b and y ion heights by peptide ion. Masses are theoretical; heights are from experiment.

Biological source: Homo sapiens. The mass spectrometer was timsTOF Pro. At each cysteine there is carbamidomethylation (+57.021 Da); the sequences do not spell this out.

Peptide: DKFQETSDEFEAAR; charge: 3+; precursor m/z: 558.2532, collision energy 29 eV
244.129, int 77 = b2
297.156, int 67 = y5^2
317.193, int 58 = y3
391.198, int 77 = b3
446.236, int 41 = y4
476.206, int 98 = b8^2
519.256, int 97 = b4
540.728, int 38 = b9^2
593.304, int 99 = y5
648.299, int 100 = b5
722.347, int 31 = y6
749.346, int 61 = b6
836.378, int 45 = b7
837.374, int 31 = y7
924.406, int 82 = y8
951.405, int 35 = b8
1025.453, int 64 = y9
1080.448, int 54 = b9

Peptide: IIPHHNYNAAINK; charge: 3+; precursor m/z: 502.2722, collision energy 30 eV
261.156, int 59 = y2
374.240, int 57 = y3
516.314, int 31 = y5
522.765, int 87 = y9^2
591.294, int 100 = y10^2
630.357, int 47 = y6
639.821, int 60 = y11^2
793.420, int 16 = y7
1044.522, int 55 = y9
1060.532, int 6 = b9

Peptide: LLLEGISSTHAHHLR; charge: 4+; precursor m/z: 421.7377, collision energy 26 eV
288.203, int 48 = y2
340.259, int 27 = b3
385.712, int 50 = y6^2
425.262, int 49 = y3
436.236, int 49 = y7^2
479.752, int 35 = y8^2
523.268, int 42 = y9^2
562.321, int 35 = y4
579.810, int 30 = y10^2
608.321, int 70 = y11^2
633.358, int 100 = y5
672.842, int 51 = y12^2
729.384, int 3 = y13^2
770.417, int 73 = y6
871.465, int 28 = y7
958.497, int 28 = y8
1045.529, int 24 = y9
1215.634, int 20 = y11

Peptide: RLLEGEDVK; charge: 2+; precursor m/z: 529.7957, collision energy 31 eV
246.181, int 8 = y2
270.192, int 1 = b2
361.208, int 1 = y3
383.277, int 3 = b3
490.251, int 3 = y4
512.319, int 7 = b4
547.272, int 2 = y5
569.341, int 8 = b5
676.315, int 1 = y6
698.383, int 14 = b6
789.399, int 1 = y7
813.410, int 100 = b7
902.483, int 2 = y8
912.479, int 7 = b8